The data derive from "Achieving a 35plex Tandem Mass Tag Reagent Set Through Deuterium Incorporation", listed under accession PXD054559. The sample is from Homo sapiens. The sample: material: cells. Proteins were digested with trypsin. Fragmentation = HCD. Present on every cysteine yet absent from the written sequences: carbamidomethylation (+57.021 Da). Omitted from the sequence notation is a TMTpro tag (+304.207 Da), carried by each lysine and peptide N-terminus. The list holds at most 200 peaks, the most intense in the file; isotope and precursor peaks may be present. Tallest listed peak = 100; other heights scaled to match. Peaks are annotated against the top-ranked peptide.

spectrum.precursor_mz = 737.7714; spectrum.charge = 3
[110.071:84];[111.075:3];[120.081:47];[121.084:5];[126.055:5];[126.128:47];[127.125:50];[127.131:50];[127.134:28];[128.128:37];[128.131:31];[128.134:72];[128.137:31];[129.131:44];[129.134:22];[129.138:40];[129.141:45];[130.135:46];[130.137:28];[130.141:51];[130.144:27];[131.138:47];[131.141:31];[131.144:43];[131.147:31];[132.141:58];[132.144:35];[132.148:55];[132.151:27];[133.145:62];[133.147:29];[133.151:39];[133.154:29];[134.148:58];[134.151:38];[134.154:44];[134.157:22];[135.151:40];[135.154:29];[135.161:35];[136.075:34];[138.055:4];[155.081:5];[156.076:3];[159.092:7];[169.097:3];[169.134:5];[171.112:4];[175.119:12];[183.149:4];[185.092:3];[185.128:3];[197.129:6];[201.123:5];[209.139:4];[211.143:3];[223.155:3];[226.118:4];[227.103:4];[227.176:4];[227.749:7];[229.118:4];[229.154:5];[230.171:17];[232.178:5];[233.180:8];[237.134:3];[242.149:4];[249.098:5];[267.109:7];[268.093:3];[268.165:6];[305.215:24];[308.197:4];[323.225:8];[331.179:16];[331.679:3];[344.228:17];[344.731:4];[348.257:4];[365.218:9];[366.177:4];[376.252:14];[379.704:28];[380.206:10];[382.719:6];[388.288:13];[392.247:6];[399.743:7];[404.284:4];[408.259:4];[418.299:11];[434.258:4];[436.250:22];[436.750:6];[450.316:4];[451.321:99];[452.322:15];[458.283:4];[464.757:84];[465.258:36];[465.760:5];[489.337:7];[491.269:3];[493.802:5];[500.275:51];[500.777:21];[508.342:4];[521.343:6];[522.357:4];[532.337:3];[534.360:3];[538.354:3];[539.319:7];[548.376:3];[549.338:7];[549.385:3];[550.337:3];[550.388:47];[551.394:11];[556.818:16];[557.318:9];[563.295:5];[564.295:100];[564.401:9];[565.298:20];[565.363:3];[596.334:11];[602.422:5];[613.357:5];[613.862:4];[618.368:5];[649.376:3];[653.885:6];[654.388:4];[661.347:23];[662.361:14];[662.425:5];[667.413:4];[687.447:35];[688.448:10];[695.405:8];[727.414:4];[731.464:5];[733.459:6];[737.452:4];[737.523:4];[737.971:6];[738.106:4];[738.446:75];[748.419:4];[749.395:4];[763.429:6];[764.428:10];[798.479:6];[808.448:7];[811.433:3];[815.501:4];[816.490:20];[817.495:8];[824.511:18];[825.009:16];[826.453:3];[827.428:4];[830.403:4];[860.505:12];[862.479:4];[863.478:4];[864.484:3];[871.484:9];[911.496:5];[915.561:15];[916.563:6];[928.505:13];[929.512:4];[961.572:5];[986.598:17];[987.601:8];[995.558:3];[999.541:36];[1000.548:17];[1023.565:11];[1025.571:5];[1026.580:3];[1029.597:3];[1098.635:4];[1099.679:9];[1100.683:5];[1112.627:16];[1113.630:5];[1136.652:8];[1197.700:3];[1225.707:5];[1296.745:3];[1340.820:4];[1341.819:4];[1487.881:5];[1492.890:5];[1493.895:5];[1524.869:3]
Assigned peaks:
451.321: y1
550.388: y2
687.447: y3
344.228: y3++
816.490: y4
915.561: y5
458.283: y5++
986.598: y6
493.802: y6++
1099.679: y7
1340.820: y10
824.511: y13++
392.247: b1
564.295: b3
661.347: b4
871.484: b6
928.505: b7
999.541: b8
1112.627: b9
1225.707: b10
1296.745: b11
1524.869: b13
798.479: y4-H2O
399.743: y4-H2O++
815.501: y13-H2O++
171.112: int. LG
183.149: int. PL-CO
185.128: int. AL
201.123: int. VE-CO
209.139: int. HV-CO
211.143: int. PL
227.176: int. LL
229.118: int. VE
237.134: int. HV
242.149: int. LGA
249.098: int. EH-H2O
267.109: int. EH
268.165: int. PLG
308.197: int. PPL
365.218: int. PPLG
366.177: int. VEH
549.338: int. PPLGAL
110.071: immonium H
305.215: cleaved tag
126.128: reporter ion
127.125: reporter ion
127.131: reporter ion
127.134: reporter ion
128.128: reporter ion
128.131: reporter ion
128.134: reporter ion
128.137: reporter ion
129.131: reporter ion
129.134: reporter ion
129.138: reporter ion
129.141: reporter ion
130.135: reporter ion
130.137: reporter ion
130.141: reporter ion
130.144: reporter ion
131.138: reporter ion
131.141: reporter ion
131.144: reporter ion
131.147: reporter ion
132.141: reporter ion
132.144: reporter ion
132.148: reporter ion
132.151: reporter ion
133.145: reporter ion
133.147: reporter ion
133.151: reporter ion
133.154: reporter ion
134.148: reporter ion
134.151: reporter ion
134.154: reporter ion
134.157: reporter ion
135.151: reporter ion
135.154: reporter ion
135.161: reporter ion
111.075: immonium H 13C
344.731: y3++ 13C
452.322: y1 13C
550.337: int. PPLGAL 13C
551.394: y2 13C
565.298: b3 13C
688.448: y3 13C
817.495: y4 13C
825.009: y13++ 13C
916.563: y5 13C
929.512: b7 13C
987.601: y6 13C
1000.548: b8 13C
1100.683: y7 13C
1113.630: b9 13C
1341.819: y10 13C
Candidate peptides:
1. SGDPPLGALLAVEHVK | firm
Intensity explained: 70%
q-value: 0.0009
Precursor neutral mass: 2210.292 Da